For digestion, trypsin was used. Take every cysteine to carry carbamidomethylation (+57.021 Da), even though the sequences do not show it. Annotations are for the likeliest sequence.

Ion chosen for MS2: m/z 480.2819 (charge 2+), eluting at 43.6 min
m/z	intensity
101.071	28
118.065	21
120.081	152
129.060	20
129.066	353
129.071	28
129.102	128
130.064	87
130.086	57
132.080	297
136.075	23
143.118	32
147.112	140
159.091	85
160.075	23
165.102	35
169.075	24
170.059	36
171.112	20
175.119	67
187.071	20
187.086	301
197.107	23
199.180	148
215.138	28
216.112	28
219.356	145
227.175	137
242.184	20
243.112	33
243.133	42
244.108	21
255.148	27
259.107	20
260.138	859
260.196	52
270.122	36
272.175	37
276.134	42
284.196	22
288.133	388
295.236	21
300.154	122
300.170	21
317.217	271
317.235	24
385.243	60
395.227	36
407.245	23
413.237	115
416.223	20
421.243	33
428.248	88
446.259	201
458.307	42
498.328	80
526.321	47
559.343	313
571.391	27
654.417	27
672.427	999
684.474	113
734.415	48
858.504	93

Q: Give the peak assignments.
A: 147.11 y(1), 260.20 y(2), 317.22 y(3), 446.26 y(4), 559.34 y(5), 672.43 y(6), 858.50 y(7), 288.13 b(2), 129.10 y(1)-H2O, 130.09 y(1)-NH3, 242.18 y(2)-H2O, 428.25 y(4)-H2O, 654.42 y(6)-H2O, 421.24 y(7)-NH3^2, 270.12 b(2)-H2O, 260.14 a(2), 143.12 internal-GL-CO, 171.11 internal-GL, 187.07 internal-EG, 199.18 internal-LL-CO, 215.14 internal-LE-CO, 227.18 internal-LL, 243.13 internal-LE, 272.18 internal-WL-CO, 300.15 internal-LEG, 300.17 internal-WL, 413.24 internal-LLEG, 159.09 imm W

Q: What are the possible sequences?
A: TWLLEGLK
Match confidence: 99%

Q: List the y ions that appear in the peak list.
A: y1, y2, y3, y4, y5, y6 and y7.